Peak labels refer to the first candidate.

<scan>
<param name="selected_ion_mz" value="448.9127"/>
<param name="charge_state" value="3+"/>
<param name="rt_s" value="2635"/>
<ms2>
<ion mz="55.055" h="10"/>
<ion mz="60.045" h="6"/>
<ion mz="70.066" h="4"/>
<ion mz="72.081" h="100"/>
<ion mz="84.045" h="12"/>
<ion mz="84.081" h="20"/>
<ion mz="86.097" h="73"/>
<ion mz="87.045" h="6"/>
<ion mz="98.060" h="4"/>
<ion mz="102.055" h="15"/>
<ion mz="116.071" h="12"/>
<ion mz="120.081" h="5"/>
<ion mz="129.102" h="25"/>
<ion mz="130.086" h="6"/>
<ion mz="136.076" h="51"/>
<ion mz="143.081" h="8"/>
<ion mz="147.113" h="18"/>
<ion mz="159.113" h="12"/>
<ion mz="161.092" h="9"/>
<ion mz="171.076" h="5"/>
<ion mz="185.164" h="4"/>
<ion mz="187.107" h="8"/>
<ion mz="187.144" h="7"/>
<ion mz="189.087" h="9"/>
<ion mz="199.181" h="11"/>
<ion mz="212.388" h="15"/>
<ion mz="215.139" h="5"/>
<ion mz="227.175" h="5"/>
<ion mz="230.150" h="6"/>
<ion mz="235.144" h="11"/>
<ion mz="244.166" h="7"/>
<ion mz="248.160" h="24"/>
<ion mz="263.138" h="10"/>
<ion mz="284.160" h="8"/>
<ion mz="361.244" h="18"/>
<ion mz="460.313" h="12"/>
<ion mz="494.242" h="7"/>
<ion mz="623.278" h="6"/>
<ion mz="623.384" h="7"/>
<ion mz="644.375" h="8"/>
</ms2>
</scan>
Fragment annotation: {"y1": 147.113, "y2": 248.160, "y3": 361.244, "y4": 460.313, "b4": 494.242, "y1-H2O": 129.102, "y1-NH3": 130.086, "y2-H2O": 230.150, "y2-NH3++": 116.071, "int LT-CO": 187.144, "int LT": 215.139, "int VY-CO": 235.144, "int VY": 263.138, "immonium V": 72.081, "immonium E-H2O": 84.045, "immonium K-NH3": 84.081, "immonium L/I": 86.097, "immonium E": 102.055, "immonium F": 120.081, "immonium Y": 136.076}
Proposed sequence: KFM[Oxidation]AEVYVLTK
Conf.: 0.99
Competing matches: none close
Mods: oxidation on M3 | Theoretical neutral mass: 1343.7159 Da | Share of listed intensity explained: 74% | Cleavages seen: 5 of 10 | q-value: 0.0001 | Protein: Elongation factor Tu (tuf, A0A3F3H228) | Taxon: Fructobacillus tropaeoli | Order taken from the database: K1-A4, E5-Y7

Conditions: organism=Fructobacillus tropaeoli. The sample: strain: CRL 2034; material: cell-free extract; medium: MRSf; time: 24 h growth; extract: size-exclusion chromatography selenium peak fraction, trypsin digest. Proteolysis: trypsin. Precursors were fragmented using HCD; instrument: Q Exactive HF.